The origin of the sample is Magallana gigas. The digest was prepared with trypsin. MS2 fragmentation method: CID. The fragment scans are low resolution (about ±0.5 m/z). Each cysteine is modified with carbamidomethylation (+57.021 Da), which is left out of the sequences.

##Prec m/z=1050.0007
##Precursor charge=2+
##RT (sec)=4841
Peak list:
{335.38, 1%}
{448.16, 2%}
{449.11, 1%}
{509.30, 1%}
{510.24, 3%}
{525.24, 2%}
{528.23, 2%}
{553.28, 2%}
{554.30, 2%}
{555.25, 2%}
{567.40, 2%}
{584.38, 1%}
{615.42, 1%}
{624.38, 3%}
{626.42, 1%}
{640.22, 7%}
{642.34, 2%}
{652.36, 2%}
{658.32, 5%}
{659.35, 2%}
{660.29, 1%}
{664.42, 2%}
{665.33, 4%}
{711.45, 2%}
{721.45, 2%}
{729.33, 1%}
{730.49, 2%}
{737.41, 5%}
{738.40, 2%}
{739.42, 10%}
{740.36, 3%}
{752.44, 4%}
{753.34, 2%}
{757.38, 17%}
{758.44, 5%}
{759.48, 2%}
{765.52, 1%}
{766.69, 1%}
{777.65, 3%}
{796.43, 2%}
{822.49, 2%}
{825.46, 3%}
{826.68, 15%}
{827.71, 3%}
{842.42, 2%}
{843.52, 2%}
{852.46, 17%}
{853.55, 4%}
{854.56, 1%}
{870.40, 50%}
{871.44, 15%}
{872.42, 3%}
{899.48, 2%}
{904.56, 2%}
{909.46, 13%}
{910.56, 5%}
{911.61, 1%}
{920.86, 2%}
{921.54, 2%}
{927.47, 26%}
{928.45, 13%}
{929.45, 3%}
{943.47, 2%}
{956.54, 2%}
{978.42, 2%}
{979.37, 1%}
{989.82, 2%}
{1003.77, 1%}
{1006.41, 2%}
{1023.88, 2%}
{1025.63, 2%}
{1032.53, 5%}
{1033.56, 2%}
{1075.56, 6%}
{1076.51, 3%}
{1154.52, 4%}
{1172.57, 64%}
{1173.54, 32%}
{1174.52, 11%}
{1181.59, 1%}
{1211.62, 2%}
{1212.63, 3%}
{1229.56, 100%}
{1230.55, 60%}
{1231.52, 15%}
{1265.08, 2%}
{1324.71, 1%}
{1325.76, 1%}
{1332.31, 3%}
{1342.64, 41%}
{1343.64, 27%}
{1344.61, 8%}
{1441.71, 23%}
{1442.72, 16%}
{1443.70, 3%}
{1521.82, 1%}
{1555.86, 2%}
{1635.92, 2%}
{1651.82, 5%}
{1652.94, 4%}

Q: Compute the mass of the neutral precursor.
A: 2097.987 Da, found by subtracting 1.00728 from the m/z and multiplying the difference by 2.

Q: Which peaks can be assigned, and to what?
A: 448.16 b(5), 640.22 b(7)-H2O, 658.32 b(7), 659.35 b(7) isotope, 665.33 y(6), 739.42 b(8)-H2O, 752.44 y(7), 753.34 y(7) isotope, 757.38 b(8), 758.44 b(8) isotope, 826.68 y(16)++, 842.42 a(9), 852.46 b(9)-H2O, 853.55 b(9)-H2O isotope, 870.40 b(9), 871.44 b(9) isotope, 909.46 b(10)-H2O, 910.56 b(10)-H2O isotope, 927.47 b(10), 928.45 b(10) isotope, 978.42 y(9), 979.37 y(9) isotope, 1006.41 b(11)-H2O, 1075.56 y(10), 1076.51 y(10) isotope, 1154.52 y(11)-H2O, 1172.57 y(11), 1173.54 y(11) isotope, 1211.62 y(12)-H2O, 1212.63 y(12)-NH3, 1229.56 y(12), 1230.55 y(12) isotope, 1342.64 y(13), 1343.64 y(13) isotope, 1441.71 y(14), 1442.72 y(14) isotope, 1651.82 y(16), 1652.94 y(16) isotope

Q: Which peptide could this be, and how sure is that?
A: MGGDSPIVLGPPPESSNESTK
Confidence: very strong

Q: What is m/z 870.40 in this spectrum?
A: m/z 870.40 = b(9); the first 9 residues (MGGDSPIVL), charge 1+.

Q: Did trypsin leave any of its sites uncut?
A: There are none.

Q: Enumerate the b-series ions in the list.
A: b5, b7, b8, b9 and b10.